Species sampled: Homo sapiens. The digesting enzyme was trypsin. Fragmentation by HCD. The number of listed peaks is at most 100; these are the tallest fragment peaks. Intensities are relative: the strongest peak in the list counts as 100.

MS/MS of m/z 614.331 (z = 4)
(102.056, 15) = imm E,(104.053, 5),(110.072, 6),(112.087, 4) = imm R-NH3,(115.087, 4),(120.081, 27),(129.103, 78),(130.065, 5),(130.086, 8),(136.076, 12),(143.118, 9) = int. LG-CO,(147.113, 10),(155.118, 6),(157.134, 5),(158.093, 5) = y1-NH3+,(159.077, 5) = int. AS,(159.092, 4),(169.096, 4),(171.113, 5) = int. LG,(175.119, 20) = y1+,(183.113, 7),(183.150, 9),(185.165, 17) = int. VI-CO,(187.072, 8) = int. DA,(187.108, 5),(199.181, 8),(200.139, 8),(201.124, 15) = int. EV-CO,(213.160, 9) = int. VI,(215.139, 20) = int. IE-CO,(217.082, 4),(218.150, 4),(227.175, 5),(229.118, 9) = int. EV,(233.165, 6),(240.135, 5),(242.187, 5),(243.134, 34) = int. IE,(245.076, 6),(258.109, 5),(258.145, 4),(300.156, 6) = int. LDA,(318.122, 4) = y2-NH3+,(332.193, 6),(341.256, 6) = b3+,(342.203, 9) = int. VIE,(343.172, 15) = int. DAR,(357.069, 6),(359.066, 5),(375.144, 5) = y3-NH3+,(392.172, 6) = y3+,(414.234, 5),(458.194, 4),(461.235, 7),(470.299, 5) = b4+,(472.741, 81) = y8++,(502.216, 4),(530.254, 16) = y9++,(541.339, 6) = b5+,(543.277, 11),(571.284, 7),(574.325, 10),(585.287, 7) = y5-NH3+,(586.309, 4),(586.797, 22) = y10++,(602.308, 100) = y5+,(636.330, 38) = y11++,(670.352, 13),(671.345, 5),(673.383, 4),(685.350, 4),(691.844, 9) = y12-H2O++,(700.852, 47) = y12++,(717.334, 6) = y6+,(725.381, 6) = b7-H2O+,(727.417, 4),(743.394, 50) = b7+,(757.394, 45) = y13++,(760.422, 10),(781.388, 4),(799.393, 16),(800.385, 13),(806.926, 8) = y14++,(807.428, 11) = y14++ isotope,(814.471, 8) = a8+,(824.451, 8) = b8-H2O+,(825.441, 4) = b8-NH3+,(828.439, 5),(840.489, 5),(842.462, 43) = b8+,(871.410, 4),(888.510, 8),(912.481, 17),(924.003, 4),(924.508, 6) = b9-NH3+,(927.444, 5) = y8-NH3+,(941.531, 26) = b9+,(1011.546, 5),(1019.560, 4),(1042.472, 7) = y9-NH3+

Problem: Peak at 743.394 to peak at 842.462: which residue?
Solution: Delta = 99.068; match: valine (V) (residue mass 99.068).

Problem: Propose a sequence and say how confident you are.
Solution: KVIEASDVVLEVLDARDPLGC[Carbamidomethyl]R
Match probability: 0.99
Other contenders: none found

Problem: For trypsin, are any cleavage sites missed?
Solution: Missed cleavages: 2; C-terminal to K1 and R16.

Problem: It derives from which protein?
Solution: Guanine nucleotide-binding protein-like 3 (GNL3, Q9BVP2), residues 136 to 157.

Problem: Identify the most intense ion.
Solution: The peak at m/z 602.308 is y5+: the last 5 residues (PLGCR), charge 1+.